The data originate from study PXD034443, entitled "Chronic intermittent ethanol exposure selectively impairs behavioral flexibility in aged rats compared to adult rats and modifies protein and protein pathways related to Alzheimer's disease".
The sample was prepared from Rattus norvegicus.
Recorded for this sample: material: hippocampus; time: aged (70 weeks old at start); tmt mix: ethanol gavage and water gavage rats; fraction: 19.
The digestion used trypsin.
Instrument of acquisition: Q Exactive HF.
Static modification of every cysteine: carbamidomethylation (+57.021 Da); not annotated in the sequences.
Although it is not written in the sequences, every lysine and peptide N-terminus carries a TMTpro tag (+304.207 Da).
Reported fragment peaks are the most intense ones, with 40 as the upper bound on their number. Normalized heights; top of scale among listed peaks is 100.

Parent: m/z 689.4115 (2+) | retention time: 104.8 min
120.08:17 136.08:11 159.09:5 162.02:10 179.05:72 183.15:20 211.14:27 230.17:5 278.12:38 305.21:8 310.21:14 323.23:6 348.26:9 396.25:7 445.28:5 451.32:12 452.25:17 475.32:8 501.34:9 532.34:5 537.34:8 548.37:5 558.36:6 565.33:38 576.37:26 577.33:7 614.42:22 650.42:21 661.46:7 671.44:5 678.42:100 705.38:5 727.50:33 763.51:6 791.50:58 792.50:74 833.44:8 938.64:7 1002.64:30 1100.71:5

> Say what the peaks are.
- y1, 179.05
- y2, 278.12
- b1, 452.25
- b2, 565.33
- b3, 678.42
- b4, 791.50
- b7, 1100.71
- b2-64, 501.34
- b3-64, 614.42
- b4-64, 727.50
- a2, 537.34
- a3, 650.42
- a4, 763.51
- LP-28 internal, 183.15
- LP internal, 211.14
- PLV internal, 310.21
- whole tag, 305.21

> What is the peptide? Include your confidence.
  M[Oxidation]IILPLVVC | firm, 99%

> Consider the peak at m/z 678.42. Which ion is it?
You are looking at b3 at m/z 678.42, which corresponds to the first 3 residues (MII), charge 1+.

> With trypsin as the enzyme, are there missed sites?
There are none.